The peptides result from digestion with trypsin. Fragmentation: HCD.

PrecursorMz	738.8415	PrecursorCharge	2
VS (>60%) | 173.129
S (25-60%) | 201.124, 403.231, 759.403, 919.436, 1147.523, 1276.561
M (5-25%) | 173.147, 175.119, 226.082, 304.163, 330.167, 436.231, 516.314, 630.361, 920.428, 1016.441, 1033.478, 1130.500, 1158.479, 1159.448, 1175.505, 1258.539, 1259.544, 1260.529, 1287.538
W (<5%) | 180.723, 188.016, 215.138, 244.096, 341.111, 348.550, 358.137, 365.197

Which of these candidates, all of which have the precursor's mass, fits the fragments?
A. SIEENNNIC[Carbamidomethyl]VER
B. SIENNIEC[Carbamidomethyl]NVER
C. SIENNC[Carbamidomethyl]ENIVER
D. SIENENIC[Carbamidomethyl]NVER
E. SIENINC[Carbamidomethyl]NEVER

Candidate C: SIENNC[Carbamidomethyl]ENIVER.

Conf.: 99%
Peaks accounted for: 173.129 a(2) | 175.119 y(1) | 201.124 b(2) | 226.082 internal EN-H2O | 244.096 internal EN | 304.163 y(2) | 330.167 b(3) | 358.137 internal ENN | 403.231 y(3) | 516.314 y(4) | 630.361 y(5) | 759.403 y(6) | 919.436 y(7) | 1016.441 y(8)-NH3 | 1033.478 y(8) | 1130.500 y(9)-NH3 | 1147.523 y(9) | 1258.539 y(10)-H2O | 1259.544 y(10)-NH3 | 1276.561 y(10)